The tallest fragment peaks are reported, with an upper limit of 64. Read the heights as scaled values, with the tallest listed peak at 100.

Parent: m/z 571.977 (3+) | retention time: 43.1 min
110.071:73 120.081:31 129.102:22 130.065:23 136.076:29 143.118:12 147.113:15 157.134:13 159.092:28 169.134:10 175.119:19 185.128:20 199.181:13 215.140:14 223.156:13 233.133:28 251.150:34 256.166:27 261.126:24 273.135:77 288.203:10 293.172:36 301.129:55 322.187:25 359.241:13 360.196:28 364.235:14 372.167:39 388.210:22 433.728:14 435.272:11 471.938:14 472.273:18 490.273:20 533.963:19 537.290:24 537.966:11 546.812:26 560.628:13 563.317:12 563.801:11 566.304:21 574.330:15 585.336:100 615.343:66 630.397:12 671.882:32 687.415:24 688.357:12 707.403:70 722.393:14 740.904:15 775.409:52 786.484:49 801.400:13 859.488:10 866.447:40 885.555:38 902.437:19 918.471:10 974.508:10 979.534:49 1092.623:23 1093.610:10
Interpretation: NWALHLLGSHPEALR
ID confidence: 99%
Modified residues: none
Elemental formula: C78H120N24O20
Monoisotopic mass: 1712.9111 Da
Bonds covered: 12 of 14
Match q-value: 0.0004
Precursor neutral mass: 1712.909 Da
Matched peaks:
* 110.071 = Imm-H
* 157.134 = int(AL-CO)
* 159.092 = Imm-W
* 175.119 = y(1)
* 185.128 = int(AL)
* 223.156 = int(LH-CO)
* 251.150 = int(LH)
* 273.135 = a(2)
* 288.203 = y(2)
* 293.172 = y(5)++
* 301.129 = b(2)
* 322.187 = int(ALH)
* 359.241 = y(3)
* 364.235 = int(LHL)
* 372.167 = b(3)
* 433.728 = y(8)++
* 435.272 = int(ALHL)
* 471.938 = y(13)+++
* 472.273 = y(13)+++ isotope
* 490.273 = y(9)++
* 533.963 = y(14)+++
* 546.812 = y(10)++
* 566.304 = p-NH3+++
* 585.336 = y(5)
* 615.343 = y(11)++
* 671.882 = y(12)++
* 707.403 = y(13)++
* 722.393 = y(6)
* 866.447 = y(8)
* 979.534 = y(9)
* 1092.623 = y(10)

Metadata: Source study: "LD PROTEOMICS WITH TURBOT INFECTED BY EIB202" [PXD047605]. In terms of species, the sample is from Scophthalmus maximus. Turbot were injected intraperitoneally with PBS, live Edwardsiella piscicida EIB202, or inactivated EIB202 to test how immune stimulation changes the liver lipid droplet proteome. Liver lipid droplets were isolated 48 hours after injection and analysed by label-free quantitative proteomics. The sample: material: liver lipid droplets; time: 48 hours post-injection; treatment: PBS injection (control). Digestion: trypsin. The spectra come from Q Exactive HF, and fragmentation was by HCD.